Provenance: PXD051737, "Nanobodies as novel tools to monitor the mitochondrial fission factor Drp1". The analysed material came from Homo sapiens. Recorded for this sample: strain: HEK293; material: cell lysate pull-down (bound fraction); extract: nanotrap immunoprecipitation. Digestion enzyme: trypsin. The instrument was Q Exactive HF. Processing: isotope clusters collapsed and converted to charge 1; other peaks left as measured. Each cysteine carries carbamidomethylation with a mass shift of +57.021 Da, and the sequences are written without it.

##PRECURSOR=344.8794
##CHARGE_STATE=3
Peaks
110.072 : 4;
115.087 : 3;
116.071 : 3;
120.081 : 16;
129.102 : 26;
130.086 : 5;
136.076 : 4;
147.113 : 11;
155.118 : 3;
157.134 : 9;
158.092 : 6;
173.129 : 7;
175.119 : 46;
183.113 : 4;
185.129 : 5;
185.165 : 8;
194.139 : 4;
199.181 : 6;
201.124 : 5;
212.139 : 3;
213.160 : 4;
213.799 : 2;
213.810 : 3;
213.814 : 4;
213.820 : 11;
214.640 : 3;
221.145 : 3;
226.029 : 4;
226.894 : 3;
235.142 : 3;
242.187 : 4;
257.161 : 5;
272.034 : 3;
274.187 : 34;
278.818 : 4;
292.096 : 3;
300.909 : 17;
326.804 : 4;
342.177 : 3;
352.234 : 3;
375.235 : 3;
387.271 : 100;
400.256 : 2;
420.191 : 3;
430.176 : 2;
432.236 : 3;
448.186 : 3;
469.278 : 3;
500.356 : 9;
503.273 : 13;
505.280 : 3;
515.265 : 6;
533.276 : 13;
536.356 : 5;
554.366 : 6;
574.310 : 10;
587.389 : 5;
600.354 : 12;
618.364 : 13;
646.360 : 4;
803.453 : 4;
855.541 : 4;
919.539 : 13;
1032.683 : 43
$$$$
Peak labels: 158.09 [y1-NH3]; 173.13 [SL-CO internal]; 175.12 [y1]; 183.11 [SL-H2O internal]; 185.17 [LV-CO internal]; 194.14 [y3²⁺]; 201.12 [SL internal]; 213.16 [LV internal]; 242.19 [b2]; 257.16 [y2-NH3]; 274.19 [y2]; 292.10 [GM[Oxidation]S internal]; 387.27 [y3]; 420.19 [KGM[Oxidation]S internal]; 469.28 [b5-CH4SO]; 500.36 [y4]; 505.28 [a5]; 515.27 [b5-H2O]; 533.28 [b5]; 587.39 [y5]; 618.36 [a6]; 646.36 [b6]; 855.54 [y8-CH4SO]; 919.54 [y8]
Matches:
- LKGM[Oxidation]SLLVR 0.99
Modifications: oxidation on M4
Precursor neutral mass: 1031.616 Da
Stretches of unproven order: G3-M4